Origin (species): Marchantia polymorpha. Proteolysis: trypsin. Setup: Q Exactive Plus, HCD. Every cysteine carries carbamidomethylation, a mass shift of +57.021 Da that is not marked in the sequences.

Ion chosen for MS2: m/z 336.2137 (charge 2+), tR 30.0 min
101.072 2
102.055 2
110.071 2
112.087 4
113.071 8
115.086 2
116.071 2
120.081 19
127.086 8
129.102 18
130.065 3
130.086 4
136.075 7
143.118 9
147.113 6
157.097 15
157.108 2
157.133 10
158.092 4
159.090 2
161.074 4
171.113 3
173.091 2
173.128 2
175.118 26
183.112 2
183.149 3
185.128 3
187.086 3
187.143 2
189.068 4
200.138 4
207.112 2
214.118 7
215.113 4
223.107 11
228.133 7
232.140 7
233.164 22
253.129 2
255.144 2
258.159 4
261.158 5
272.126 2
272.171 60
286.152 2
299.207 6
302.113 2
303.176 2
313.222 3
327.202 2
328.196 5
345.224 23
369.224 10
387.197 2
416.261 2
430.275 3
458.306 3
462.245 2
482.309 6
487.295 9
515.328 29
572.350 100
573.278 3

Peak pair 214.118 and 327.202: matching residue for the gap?
The residue matching the gap of 113.084 is leucine or isoleucine (L/I), residue mass 113.084.

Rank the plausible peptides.
- VGGIIGR: 0.99

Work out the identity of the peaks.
[(572.350, "y6"), (515.328, "y5"), (175.118, "y1"), (345.224, "y3"), (129.102, "a2"), (157.097, "b2"), (143.118, "int GI-CO"), (232.140, "y2"), (228.133, "int GGI"), (214.118, "b3"), (299.207, "a4"), (328.196, "y3-NH3"), (158.092, "y1-NH3"), (112.087, "immonium R-NH3"), (215.113, "y2-NH3"), (458.306, "y4"), (171.113, "int GI"), (157.108, "y1-H2O"), (327.202, "b4")]